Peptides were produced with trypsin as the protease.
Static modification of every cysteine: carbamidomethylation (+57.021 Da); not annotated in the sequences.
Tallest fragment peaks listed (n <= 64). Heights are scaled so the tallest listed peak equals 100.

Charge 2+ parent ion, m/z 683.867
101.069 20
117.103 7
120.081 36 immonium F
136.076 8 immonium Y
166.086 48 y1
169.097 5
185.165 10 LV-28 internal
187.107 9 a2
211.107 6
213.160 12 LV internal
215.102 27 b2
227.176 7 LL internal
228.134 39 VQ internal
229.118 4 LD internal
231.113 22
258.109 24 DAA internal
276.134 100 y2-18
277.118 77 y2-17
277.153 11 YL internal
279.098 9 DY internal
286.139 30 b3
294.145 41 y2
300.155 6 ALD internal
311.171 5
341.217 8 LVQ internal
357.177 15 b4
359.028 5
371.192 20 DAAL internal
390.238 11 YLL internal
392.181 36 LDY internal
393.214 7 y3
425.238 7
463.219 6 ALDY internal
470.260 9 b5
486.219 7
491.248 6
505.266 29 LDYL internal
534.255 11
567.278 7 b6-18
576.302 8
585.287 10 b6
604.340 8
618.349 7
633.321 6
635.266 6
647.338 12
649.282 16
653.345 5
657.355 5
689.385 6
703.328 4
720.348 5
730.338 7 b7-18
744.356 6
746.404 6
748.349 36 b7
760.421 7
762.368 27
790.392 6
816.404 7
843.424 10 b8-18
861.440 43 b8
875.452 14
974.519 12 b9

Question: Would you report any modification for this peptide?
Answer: No modifications to list.

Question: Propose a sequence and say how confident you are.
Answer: VDAALDYLLVQF
Conf.: 0.99